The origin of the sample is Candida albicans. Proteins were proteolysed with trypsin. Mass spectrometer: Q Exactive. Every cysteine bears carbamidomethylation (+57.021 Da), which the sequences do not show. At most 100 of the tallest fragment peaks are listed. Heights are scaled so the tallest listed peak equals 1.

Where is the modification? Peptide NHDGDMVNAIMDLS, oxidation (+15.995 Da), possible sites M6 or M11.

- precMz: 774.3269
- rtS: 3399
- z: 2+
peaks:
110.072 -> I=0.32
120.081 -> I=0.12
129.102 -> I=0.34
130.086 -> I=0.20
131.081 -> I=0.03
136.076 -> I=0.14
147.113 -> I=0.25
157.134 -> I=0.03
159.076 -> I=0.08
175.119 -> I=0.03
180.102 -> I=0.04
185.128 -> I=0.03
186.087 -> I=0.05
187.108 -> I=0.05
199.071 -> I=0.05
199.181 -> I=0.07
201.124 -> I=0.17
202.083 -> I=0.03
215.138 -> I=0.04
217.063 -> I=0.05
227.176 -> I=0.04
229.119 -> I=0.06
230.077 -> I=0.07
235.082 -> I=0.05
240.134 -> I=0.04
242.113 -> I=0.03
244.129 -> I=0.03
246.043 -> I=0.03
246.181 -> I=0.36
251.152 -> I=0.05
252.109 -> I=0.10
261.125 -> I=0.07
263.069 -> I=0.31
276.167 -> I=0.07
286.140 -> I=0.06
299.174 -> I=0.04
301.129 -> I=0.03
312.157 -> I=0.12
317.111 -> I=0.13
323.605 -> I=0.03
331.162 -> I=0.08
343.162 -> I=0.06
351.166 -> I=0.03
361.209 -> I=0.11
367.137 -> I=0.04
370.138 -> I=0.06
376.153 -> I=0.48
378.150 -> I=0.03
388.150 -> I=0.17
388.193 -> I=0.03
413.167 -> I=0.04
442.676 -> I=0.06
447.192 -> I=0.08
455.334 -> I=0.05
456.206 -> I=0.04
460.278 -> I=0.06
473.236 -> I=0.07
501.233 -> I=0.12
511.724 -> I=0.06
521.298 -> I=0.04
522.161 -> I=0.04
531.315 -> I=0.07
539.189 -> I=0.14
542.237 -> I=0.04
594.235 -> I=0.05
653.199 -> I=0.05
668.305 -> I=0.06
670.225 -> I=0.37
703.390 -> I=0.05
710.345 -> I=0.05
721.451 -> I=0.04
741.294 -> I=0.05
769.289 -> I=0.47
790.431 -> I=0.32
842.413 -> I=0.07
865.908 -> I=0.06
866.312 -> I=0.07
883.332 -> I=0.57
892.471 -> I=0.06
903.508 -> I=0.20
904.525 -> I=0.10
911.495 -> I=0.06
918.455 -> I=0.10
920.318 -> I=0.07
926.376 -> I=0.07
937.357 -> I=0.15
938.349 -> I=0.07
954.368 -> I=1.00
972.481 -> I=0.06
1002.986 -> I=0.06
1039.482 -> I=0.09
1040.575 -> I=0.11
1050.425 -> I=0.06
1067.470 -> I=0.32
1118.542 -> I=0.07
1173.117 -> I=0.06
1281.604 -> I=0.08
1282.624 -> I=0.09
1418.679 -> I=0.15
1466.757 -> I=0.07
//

The ions b7 at 769.289, b8 at 883.332 and b9 at 954.368 fit M11 and not M6. It is on M11, making the peptide NHDGDMVNAIM[Oxidation]DLS.

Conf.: high, 99%
Peak annotations: 110.07: imm H | 201.12: y2-H2O | 235.08: b2-NH3 | 252.11: b2 | 299.17: int. NAI | 367.14: b3 | 376.15: int. IM[Oxidation]D | 447.19: int. AIM[Oxidation]D | 522.16: b5-NH3 | 539.19: b5 | 653.20: b6-NH3 | 670.23: b6 | 741.29: a7 | 769.29: b7 | 866.31: b8-NH3 | 883.33: b8 | 926.38: a9 | 937.36: b9-NH3 | 954.37: b9 | 1050.43: b10-NH3 | 1067.47: b10
Likely co-fragmented peptide: ASNDLINKDFYHLSTAAVDVK (3+), giving 147.11: y1 | 159.08: b2 | 246.18: y2 | 361.21: y3 | 388.15: b4 | 460.28: y4 | 501.23: b5 | 531.32: y5 | 790.43: y8 | 1040.58: y10 | 1118.54: b10 | 1281.60: b11 | 1418.68: b12